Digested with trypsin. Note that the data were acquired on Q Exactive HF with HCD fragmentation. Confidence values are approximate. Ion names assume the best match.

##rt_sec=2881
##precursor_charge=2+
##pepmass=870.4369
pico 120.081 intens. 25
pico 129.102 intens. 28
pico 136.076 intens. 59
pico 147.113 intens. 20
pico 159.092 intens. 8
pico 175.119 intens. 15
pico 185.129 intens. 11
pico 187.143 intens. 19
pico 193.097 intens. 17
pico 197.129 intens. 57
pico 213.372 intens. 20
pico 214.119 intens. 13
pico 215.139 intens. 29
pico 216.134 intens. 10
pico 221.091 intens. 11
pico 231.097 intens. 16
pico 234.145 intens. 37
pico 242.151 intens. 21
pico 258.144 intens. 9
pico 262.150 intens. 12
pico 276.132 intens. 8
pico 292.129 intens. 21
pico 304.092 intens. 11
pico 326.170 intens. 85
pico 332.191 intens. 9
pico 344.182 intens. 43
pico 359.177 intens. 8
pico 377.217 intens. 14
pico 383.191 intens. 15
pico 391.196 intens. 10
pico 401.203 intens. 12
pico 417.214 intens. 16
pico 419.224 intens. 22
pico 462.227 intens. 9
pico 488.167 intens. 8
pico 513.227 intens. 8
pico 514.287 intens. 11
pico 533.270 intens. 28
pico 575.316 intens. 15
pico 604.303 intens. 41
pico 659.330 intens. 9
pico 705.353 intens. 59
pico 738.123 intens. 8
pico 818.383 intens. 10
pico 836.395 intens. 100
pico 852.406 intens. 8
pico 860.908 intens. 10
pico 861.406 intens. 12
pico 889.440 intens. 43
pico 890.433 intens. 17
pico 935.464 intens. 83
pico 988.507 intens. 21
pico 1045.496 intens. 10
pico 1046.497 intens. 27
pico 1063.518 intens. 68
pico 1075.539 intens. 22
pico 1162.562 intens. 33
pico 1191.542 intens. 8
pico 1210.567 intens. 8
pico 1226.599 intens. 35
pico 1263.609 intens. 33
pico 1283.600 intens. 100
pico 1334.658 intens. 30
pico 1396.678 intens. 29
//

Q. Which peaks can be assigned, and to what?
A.
* 129.102 = y1-H2O
* 136.076 = imm(Y)
* 147.113 = y1
* 187.143 = a2
* 193.097 = int GY-CO
* 197.129 = b2-H2O
* 215.139 = b2
* 221.091 = int GY
* 231.097 = int TE
* 258.144 = y2-NH3
* 292.129 = int YQ
* 326.170 = b3-H2O
* 332.191 = y3
* 344.182 = b3
* 359.177 = int QVM
* 391.196 = int YQV
* 401.203 = int TELG
* 419.224 = y4
* 514.287 = b5
* 533.270 = y5
* 604.303 = y6
* 659.330 = b6-H2O
* 705.353 = y7
* 818.383 = y8-H2O
* 836.395 = y8
* 935.464 = y9
* 1045.496 = y10-H2O
* 1046.497 = y10-NH3
* 1063.518 = y10
* 1226.599 = y11
* 1283.600 = y12
* 1396.678 = y13

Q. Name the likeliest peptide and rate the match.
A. LTELGYQVMTANSGQK (99%)